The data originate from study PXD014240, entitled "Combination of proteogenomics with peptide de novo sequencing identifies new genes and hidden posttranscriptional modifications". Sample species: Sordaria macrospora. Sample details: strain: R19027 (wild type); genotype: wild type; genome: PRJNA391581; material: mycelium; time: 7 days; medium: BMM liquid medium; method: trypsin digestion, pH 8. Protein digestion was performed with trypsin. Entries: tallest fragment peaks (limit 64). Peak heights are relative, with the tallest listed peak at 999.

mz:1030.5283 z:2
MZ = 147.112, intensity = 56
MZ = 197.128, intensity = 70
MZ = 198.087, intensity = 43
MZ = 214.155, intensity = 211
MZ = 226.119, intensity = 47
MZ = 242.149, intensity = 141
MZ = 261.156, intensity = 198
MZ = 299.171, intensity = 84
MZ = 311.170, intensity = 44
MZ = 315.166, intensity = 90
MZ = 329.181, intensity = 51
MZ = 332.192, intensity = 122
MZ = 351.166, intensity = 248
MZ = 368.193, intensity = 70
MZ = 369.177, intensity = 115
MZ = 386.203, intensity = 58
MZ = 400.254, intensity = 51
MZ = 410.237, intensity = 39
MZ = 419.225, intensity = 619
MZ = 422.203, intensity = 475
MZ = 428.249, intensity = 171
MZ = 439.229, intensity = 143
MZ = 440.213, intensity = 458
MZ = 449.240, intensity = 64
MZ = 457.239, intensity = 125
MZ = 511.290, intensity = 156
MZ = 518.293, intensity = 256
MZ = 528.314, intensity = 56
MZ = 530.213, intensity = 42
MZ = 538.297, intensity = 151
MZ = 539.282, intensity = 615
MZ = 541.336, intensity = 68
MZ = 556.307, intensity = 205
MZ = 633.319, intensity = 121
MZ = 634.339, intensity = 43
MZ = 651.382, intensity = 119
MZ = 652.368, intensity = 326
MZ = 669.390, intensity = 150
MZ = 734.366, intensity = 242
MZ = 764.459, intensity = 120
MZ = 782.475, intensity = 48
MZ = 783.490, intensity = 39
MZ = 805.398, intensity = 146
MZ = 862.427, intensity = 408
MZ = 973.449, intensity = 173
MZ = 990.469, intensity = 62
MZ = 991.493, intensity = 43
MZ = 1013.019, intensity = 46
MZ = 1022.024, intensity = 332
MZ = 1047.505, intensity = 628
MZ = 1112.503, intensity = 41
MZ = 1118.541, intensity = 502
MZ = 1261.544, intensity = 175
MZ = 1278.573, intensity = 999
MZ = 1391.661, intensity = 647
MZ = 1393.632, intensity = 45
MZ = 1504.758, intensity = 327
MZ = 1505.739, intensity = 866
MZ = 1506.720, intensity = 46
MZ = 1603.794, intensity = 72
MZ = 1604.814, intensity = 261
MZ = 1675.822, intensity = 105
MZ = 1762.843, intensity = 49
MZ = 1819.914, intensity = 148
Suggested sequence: QLGSAVLLC(cam)AGQGATDVSANK - 0.99
Modified residues: carbamidomethylation on C9; Theoretical neutral mass: 2059.0368 Da; Error: +2.5 ppm; Bond coverage: 18 of 20; Organism: Sordaria macrospora; Precursor neutral mass: 2059.042 Da
Fragment assignments: 147.112 y1, 214.155 a2, 242.149 b2, 261.156 y2, 299.171 b3, 315.166 y3-NH3, 329.181 internal LGSA, 332.192 y3, 368.193 b4-H2O, 369.177 b4-NH3, 386.203 b4, 419.225 y4, 439.229 b5-H2O, 440.213 b5-NH3, 457.239 b5, 518.293 y5, 528.314 a6, 538.297 b6-H2O, 539.282 b6-NH3, 556.307 b6, 633.319 y6, 651.382 b7-H2O, 652.368 b7-NH3, 669.390 b7, 734.366 y7, 764.459 b8-H2O, 782.475 b8, 805.398 y8, 862.427 y9, 973.449 y10-NH3, 1047.505 y11, 1118.541 y12, 1261.544 y13-NH3, 1278.573 y13, 1391.661 y14, 1603.794 y16